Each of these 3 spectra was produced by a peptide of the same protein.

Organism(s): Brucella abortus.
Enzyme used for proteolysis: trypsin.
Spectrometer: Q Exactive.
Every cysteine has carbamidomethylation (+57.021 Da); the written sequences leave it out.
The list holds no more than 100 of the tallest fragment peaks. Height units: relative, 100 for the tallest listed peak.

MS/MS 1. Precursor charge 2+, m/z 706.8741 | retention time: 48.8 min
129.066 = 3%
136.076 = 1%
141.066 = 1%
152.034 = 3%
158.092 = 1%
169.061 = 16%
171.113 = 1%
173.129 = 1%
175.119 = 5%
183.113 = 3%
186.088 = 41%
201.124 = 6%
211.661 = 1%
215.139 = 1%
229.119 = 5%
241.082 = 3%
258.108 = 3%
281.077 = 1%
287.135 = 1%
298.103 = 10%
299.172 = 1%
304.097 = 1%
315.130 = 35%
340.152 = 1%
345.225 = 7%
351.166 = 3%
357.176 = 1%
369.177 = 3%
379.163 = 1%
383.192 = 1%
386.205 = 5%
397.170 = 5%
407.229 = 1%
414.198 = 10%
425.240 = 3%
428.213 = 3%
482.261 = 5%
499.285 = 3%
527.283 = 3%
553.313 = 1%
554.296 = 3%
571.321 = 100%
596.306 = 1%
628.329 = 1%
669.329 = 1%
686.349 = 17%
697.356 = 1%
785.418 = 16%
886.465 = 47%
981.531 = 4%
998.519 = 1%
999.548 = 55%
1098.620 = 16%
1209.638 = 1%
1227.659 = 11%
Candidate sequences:
- GQEVLTVDPEGLR [0.99]
What each peak is: y5+ 571.321, y9+ 999.548, y8+ 886.465, b2+ 186.088, b3+ 315.130, y6+ 686.349, y7+ 785.418, y10+ 1098.620, b2-NH3+ 169.061, y11+ 1227.659, b4+ 414.198, b3-NH3+ 298.103, y3+ 345.225, int(TV) 201.124, int(EV) 229.119, y1+ 175.119, b4-NH3+ 397.170, a4+ 386.205, y9-H2O+ 981.531, y5-NH3+ 554.296, b5+ 527.283, int(QE) 258.108, int(TV-H2O) 183.113, a5+ 499.285, a2+ 158.092, int(LT) 215.139, a3+ 287.135, int(QEV) 357.176, y5-H2O+ 553.313, int(GL) 171.113, b6+ 628.329, int(TV-CO) 173.129

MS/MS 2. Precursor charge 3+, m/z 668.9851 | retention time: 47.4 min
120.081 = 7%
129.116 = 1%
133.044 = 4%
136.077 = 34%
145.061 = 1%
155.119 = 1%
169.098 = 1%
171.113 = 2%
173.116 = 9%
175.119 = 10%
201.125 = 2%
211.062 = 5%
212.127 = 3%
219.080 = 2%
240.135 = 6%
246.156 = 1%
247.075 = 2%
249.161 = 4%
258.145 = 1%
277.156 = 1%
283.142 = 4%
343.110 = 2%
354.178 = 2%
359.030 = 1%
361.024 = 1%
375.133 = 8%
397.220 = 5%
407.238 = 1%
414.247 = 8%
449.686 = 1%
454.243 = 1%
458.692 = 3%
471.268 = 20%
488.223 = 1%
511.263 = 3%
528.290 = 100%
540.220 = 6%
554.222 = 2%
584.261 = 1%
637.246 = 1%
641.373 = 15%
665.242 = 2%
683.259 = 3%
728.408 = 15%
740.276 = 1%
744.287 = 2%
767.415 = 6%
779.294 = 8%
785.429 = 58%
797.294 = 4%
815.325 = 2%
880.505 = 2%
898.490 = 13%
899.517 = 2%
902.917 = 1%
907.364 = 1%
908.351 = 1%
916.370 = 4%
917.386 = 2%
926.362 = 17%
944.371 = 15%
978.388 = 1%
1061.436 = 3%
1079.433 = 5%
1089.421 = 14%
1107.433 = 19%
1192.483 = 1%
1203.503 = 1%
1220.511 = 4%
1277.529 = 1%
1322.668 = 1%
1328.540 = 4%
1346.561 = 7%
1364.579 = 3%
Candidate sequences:
- EACGQHGGFYLGSIGGPAAR [0.99]
What each peak is: y6+ 528.290, y9+ 785.429, imm. Y 136.077, y5+ 471.268, b10+ 1107.433, b9-H2O+ 926.362, y7+ 641.373, b9+ 944.371, y8+ 728.408, b10-H2O+ 1089.421, y1+ 175.119, y4+ 414.247, b8-H2O+ 779.294, b13-H2O+ 1346.561, imm. F 120.081, int(PAA) 240.135, y9-H2O+ 767.415, y4-NH3+ 397.220, a10+ 1079.433, b8+ 797.294, b11+ 1220.511, int(GGPA) 283.142, imm. C(cam) 133.044, int(YL-CO) 249.161, a9+ 916.370, b6+ 683.259, b13+ 1364.579, y6-NH3+ 511.263, int(LG) 171.113, b6-H2O+ 665.242, y10-H2O+ 880.505, int(SI) 201.125, b10++ 554.222, b3-H2O+ 343.110, b12+ 1277.529, y5-NH3+ 454.243, int(YL) 277.156, int(LGS) 258.145, b11-NH3+ 1203.503, y2+ 246.156, b7+ 740.276, int(GS) 145.061, int(PA) 169.098

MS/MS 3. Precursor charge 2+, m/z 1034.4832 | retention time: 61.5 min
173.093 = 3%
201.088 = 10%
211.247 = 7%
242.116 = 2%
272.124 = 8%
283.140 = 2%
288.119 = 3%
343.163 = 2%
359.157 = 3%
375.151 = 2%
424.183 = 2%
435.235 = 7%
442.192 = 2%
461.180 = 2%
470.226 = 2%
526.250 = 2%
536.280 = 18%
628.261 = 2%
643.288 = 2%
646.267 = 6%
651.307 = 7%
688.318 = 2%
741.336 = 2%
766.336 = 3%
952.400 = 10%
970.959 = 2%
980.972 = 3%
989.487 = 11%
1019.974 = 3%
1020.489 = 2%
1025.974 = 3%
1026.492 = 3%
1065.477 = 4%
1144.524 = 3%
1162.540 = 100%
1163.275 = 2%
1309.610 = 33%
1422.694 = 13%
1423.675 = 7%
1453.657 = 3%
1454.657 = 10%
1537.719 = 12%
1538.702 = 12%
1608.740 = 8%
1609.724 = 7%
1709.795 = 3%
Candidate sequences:
- AEASTADLFPLGEDDTPYR [0.99]
What each peak is: y10+ 1162.540, y11+ 1309.610, y4+ 536.280, y12+ 1422.694, y13+ 1537.719, b2+ 201.088, y8+ 952.400, b3+ 272.124, y14+ 1608.740, y5+ 651.307, y3+ 435.235, b7+ 646.267, y9+ 1065.477, y6+ 766.336, int(EAS) 288.119, y15+ 1709.795, y10-H2O+ 1144.524, b4+ 359.157, parent-NH3++ 1025.974, a2+ 173.093, b5-H2O+ 442.192, b8-H2O+ 741.336, b7-H2O+ 628.261, int(STAD) 375.151

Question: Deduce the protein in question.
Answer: Fumarate hydratase class I (fumB, Q57DG1).

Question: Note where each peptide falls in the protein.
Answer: AEASTADLFPLGEDDTPYR (2-20), GQEVLTVDPEGLR (34-46), EACGQHGGFYLGSIGGPAAR (470-489).

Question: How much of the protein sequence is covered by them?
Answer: Covered: 52 of 539 residues = 10%.